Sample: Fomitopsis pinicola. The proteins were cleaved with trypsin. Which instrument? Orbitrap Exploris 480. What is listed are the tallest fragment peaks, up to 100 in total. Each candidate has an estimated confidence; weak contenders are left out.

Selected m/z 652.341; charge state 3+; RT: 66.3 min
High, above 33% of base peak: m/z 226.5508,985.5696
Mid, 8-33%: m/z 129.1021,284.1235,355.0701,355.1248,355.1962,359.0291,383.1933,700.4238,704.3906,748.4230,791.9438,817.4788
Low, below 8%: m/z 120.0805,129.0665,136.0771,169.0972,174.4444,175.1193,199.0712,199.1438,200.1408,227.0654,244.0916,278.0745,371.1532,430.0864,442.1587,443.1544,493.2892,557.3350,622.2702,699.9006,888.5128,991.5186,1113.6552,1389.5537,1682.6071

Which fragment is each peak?
y1 +R 175.1193 | y6 704.3906 | y7 +L 817.4788 | y8 +A 888.5128 | y9 +P 985.5696 | y9^2 493.2892 | y10 +K 1113.6552 | y10^2 557.3350 | y13^2 +ADV 699.9006 | y14^2 +P 748.4230 | y15^2 +S 791.9438 | b2-H2O 227.0654 | b3-H2O 355.1248 | b4-H2O 442.1587 | int PAD 284.1235 | int SPAD 371.1532 | int PADV 383.1933

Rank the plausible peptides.
- EDQSPADVKPALSSLLER, probability 99%

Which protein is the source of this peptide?
ATP-dependent (S)-NAD(P)H-hydrate dehydratase (FOMPIDRAFT_1143035, S8FP36, Fomitopsis schrenkii), residues 85 to 102.

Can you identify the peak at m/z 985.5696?
m/z 985.5696 is due to y9, that is, the last 9 residues (PALSSLLER), charge 1+.